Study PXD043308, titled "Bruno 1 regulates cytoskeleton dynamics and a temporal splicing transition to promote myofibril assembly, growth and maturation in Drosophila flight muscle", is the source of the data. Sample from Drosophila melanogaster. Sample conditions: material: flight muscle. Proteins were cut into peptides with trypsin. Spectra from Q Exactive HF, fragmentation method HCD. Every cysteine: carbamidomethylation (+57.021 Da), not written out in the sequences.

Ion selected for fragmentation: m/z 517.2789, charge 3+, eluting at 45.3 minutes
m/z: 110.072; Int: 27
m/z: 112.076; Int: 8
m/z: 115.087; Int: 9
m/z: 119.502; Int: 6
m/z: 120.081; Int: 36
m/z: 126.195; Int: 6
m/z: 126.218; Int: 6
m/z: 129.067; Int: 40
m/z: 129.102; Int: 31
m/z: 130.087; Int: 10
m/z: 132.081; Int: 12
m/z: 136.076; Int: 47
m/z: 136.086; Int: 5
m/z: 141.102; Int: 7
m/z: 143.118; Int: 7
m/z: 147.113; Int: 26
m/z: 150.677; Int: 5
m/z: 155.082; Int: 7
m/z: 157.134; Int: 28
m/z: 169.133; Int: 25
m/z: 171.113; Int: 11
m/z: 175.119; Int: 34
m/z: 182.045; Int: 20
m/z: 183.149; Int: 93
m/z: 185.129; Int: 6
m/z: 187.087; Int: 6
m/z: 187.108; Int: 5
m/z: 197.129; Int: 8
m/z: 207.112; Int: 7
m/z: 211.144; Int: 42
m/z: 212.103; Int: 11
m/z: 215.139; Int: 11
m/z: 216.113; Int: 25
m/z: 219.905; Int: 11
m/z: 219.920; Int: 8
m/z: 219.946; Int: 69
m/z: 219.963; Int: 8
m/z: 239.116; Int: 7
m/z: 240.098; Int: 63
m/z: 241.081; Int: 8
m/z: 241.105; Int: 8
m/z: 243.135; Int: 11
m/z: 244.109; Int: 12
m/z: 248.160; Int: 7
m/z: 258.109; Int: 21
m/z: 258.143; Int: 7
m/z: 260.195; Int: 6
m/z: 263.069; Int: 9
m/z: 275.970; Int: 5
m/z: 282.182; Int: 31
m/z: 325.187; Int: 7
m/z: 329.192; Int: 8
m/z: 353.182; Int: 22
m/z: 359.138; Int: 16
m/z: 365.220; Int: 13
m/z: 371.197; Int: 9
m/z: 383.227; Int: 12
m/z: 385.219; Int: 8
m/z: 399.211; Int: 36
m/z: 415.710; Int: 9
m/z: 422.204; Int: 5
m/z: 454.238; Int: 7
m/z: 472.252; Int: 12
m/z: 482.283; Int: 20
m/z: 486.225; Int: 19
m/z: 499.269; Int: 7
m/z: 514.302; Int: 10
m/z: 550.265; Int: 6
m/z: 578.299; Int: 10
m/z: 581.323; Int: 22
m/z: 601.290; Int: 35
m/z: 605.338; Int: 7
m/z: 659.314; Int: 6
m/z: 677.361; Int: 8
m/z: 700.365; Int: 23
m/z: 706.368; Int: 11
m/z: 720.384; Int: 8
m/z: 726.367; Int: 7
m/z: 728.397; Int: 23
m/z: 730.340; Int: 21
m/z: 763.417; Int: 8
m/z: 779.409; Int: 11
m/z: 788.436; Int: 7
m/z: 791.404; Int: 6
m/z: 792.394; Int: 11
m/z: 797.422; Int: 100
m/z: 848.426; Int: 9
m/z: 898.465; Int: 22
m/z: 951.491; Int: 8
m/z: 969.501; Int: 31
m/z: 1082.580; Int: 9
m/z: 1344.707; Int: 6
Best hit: EQLPLATPVESHTK 0.99
Modified residues: none
Calculated monoisotopic mass: 1548.8148 Da
From protein: Large ribosomal subunit protein mL45 (mRpL45, Q9VCX3)
Taxon: Drosophila melanogaster
Observed mass: 1548.815 Da
Order not fixed by the main ion series: E1-Q2
Interpreted peaks: 797.422 (y7), 240.098 (b2-H2O), 399.211 (y7^2), 601.290 (y5), 129.102 (y1-H2O), 282.182 (internal PLA), 969.501 (y9), 110.072 (imm. H), 147.113 (y1), 700.365 (y6), 898.465 (y8), 353.182 (b3-H2O), 581.323 (b5), 258.109 (b2), 472.252 (y4), 383.227 (internal PLAT), 779.409 (y7-H2O), 130.087 (y1-NH3), 1082.580 (y10), 371.197 (b3), 385.219 (y3), 241.081 (b2-NH3), 951.491 (y9-H2O), 454.238 (y4-H2O), 248.160 (y2), 550.265 (internal PVESH)